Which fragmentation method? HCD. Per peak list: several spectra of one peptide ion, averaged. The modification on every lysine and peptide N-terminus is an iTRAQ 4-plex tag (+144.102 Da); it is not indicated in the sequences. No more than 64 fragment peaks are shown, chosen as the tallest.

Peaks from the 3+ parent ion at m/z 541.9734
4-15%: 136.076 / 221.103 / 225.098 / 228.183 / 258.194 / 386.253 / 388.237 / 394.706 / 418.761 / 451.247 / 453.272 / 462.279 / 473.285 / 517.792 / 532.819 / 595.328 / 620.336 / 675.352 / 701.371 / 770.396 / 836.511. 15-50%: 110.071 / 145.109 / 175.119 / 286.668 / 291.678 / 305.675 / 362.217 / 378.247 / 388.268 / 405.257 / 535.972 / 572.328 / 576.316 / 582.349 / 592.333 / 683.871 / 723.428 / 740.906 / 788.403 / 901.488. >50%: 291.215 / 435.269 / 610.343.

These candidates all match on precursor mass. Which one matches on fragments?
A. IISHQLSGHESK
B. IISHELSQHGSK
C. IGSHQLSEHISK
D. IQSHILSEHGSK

D fits best.

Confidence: 0.99
Assignments:
mz,ion
291.215,y1
378.247,y2
435.269,y3
572.328,y4
286.668,y4(2+)
701.371,y5
788.403,y6
394.706,y6(2+)
901.488,y7
451.247,y7(2+)
576.316,y9(2+)
683.871,y11(2+)
258.194,b1
386.253,b2
473.285,b3
610.343,b4
305.675,b4(2+)
723.428,b5
362.217,b5(2+)
836.511,b6
418.761,b6(2+)
462.279,b7(2+)
595.328,b9(2+)
770.396,y6-H2O
675.352,y11-NH3(2+)
592.333,b4-H2O
453.272,b7-H2O(2+)
517.792,b8-H2O(2+)
582.349,a4
535.972,p-H2O(3+)
225.098,int(SH)
110.071,imm H
145.109,whole tag